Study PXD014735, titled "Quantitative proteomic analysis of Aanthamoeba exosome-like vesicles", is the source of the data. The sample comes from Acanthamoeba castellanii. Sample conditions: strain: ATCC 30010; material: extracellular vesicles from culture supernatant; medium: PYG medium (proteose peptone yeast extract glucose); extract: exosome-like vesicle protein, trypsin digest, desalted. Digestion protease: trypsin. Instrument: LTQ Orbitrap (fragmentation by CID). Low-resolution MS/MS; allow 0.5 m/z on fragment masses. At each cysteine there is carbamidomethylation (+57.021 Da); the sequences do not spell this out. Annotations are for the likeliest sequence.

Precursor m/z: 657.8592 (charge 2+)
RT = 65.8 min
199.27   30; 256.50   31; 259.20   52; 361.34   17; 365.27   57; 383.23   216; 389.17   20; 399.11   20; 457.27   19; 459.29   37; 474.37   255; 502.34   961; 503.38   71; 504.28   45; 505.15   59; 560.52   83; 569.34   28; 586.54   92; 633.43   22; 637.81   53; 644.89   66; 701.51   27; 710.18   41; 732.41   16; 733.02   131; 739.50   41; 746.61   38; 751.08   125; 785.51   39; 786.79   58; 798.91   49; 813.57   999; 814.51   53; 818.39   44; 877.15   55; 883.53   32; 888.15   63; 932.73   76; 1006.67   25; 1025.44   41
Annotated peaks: 361.34 a4, 365.27 y4-H2O, 383.23 y4, 389.17 b4, 474.37 a5, 502.34 b5, 503.38 b5 iso1, 569.34 y6, 746.61 b7, 813.57 y8, 814.51 y8 iso1, 932.73 b9
Best candidate: AFLGIPFADPPLG - 55%; alternatively other - 45%
Precursor neutral mass: 1313.704 Da